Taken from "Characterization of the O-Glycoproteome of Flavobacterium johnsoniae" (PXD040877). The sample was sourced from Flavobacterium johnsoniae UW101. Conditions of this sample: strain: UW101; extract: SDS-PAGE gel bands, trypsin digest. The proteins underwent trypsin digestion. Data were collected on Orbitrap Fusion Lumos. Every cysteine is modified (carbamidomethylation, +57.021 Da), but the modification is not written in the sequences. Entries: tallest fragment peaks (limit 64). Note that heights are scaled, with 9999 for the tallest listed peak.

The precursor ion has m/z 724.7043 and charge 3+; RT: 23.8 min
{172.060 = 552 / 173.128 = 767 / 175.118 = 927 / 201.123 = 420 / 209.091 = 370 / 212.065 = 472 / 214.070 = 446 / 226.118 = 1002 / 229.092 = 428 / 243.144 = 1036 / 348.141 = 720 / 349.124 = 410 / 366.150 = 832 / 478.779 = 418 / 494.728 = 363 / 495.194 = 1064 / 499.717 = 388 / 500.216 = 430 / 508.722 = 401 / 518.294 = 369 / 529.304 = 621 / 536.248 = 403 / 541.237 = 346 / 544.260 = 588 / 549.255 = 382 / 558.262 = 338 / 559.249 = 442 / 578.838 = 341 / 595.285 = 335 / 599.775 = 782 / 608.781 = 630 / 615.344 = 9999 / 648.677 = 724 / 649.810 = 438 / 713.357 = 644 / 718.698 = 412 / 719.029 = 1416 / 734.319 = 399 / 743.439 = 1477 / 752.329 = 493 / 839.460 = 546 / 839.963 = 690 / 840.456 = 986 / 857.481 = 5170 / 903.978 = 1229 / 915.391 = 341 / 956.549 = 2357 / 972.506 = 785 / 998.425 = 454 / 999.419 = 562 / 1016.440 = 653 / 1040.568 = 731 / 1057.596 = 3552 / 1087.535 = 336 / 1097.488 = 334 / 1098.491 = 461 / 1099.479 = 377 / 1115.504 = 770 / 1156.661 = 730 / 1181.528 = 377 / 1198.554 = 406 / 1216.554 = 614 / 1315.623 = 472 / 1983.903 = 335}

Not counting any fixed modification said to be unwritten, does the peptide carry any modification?
Modifications to report: none.

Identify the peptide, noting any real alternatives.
{"NNHEKEYTVTVNKPITER": "almost certain"}

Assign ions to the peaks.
[(615.344, "y5"), (857.481, "y7"), (1057.596, "y9"), (956.549, "y8"), (743.439, "y6"), (719.029, "precursor-NH3+++"), (903.978, "y15++"), (495.194, "b4"), (243.144, "NK internal"), (840.456, "y7-NH3"), (175.118, "y1"), (366.150, "b3"), (972.506, "y16++"), (599.775, "b10-H2O++"), (1115.504, "b9"), (173.128, "TV-CO internal"), (1040.568, "y9-NH3"), (1156.661, "y10"), (648.677, "y16+++"), (348.141, "b3-H2O"), (839.963, "y14++ M+1"), (1016.440, "b8"), (608.781, "b10++"), (529.304, "y9++"), (1216.554, "b10"), (999.419, "b8-NH3"), (839.460, "y14++"), (752.329, "b6"), (212.065, "b2-NH3"), (1315.623, "b11"), (1098.491, "b9-NH3"), (998.425, "b8-H2O"), (500.216, "b8-H2O++ M+1"), (229.092, "b2"), (201.123, "TV internal"), (478.779, "y8++"), (718.698, "precursor-H2O+++"), (349.124, "b3-NH3"), (1198.554, "b10-H2O"), (508.722, "b8++"), (734.319, "b6-H2O"), (499.717, "b8-H2O++"), (549.255, "b9-H2O++"), (518.294, "y4"), (915.391, "b7"), (578.838, "y10++"), (558.262, "b9++"), (1097.488, "b9-H2O")]